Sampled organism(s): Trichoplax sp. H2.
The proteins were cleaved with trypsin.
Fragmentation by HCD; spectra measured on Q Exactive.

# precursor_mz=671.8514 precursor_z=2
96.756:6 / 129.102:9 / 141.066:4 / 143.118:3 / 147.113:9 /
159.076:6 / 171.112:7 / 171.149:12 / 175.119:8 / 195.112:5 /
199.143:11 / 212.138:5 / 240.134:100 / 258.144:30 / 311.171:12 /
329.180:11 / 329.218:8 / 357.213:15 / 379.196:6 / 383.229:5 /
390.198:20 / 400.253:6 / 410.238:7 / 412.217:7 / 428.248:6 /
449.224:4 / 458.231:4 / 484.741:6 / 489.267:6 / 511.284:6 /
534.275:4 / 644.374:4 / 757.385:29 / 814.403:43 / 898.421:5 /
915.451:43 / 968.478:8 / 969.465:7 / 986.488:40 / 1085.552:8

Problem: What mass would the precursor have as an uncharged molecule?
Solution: That works out to 1341.688 Da: (m/z − 1.00728) × 2.

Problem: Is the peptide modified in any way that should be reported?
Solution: No reportable modification.

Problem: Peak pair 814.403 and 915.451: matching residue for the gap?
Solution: Peak-to-peak difference 101.048; matches threonine (T), residue mass 101.048.

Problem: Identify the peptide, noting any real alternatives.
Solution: GTVVATGPGNVNEK (99%)

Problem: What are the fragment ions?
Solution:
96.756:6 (?) / 129.102:9 (y1-H2O) / 141.066:4 (b2-H2O) / 143.118:3 (int VA-CO) / 147.113:9 (y1) /
159.076:6 (b2) / 171.112:7 (int VA) / 171.149:12 (int VV-CO) / 175.119:8 (?) / 195.112:5 (?) /
199.143:11 (int VV) / 212.138:5 (?) / 240.134:100 (b3-H2O) / 258.144:30 (b3) / 311.171:12 (?) /
329.180:11 (int VATG) / 329.218:8 (a4) / 357.213:15 (b4) / 379.196:6 (y7++) / 383.229:5 (?) /
390.198:20 (y3) / 400.253:6 (a5) / 410.238:7 (b5-H2O) / 412.217:7 (?) / 428.248:6 (b5) /
449.224:4 (y9-H2O++) / 458.231:4 (y9++) / 484.741:6 (y10-H2O++) / 489.267:6 (y4) / 511.284:6 (b6-H2O) /
534.275:4 (y11-H2O++) / 644.374:4 (?) / 757.385:29 (y7) / 814.403:43 (y8) / 898.421:5 (y9-NH3) /
915.451:43 (y9) / 968.478:8 (y10-H2O) / 969.465:7 (y10-NH3) / 986.488:40 (y10) / 1085.552:8 (y11)